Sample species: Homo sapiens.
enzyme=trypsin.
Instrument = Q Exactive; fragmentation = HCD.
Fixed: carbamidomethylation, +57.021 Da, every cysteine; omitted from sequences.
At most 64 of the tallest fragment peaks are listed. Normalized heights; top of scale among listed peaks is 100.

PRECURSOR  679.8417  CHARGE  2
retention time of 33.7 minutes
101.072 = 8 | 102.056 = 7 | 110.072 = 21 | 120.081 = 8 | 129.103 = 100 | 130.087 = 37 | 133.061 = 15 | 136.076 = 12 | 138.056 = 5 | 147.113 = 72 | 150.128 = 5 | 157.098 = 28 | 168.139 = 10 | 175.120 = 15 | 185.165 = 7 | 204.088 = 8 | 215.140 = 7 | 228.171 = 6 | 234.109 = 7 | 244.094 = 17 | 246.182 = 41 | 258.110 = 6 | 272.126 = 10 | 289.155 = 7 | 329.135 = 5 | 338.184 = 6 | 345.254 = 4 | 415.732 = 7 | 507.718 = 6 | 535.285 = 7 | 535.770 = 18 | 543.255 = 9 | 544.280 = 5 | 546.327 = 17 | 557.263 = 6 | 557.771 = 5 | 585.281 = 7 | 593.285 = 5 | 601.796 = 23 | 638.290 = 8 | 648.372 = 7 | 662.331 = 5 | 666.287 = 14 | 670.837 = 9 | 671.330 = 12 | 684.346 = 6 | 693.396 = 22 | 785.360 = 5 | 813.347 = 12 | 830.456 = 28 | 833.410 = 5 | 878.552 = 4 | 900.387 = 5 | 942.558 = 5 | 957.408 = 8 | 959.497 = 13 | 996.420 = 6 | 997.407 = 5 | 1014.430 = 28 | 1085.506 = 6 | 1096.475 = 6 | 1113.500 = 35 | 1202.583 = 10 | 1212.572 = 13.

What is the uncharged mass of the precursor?
1357.669 Da, the result of (m/z minus 1.00728) times 2.

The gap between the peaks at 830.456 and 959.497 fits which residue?
Spacing 129.041 -> glutamate (E), residue mass 129.043.

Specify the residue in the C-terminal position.
Lysine [K].

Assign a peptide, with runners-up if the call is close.
GVDQEHFSNVVK
Confidence: 99%
Competing matches: none

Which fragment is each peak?
101.072 = imm Q, 102.056 = imm E, 110.072 = imm H, 120.081 = imm F, 129.103 = a_2, 130.087 = y_1-NH3, 147.113 = y_1, 157.098 = b_2, 228.171 = y_2-H2O, 244.094 = internal-DQ, 246.182 = y_2, 258.110 = internal-QE, 272.126 = b_3, 345.254 = y_3, 415.732 = y_7^2, 507.718 = b_9^2, 535.770 = y_9-NH3^2, 544.280 = y_9^2, 546.327 = y_5, 593.285 = y_10-NH3^2, 601.796 = y_10^2, 638.290 = a_6, 666.287 = b_6, 670.837 = precursor-H2O^2, 671.330 = precursor-NH3^2, 693.396 = y_6, 830.456 = y_7, 900.387 = b_8, 959.497 = y_8, 996.420 = b_9-H2O, 997.407 = b_9-NH3, 1014.430 = b_9, 1085.506 = a_10, 1096.475 = b_10-NH3, 1113.500 = b_10, 1202.583 = y_10, 1212.572 = b_11

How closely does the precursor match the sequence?
The error is +4.6 ppm relative to the theoretical m/z of 679.8386.

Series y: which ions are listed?
y1, y2, y3, y5, y6, y7, y8, y9 and y10.

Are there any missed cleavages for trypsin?
No missed cleavages.

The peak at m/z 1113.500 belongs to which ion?
The peak at m/z 1113.500 is assigned to b_10, which represents the first 10 residues (GVDQEHFSNV), charge 1+.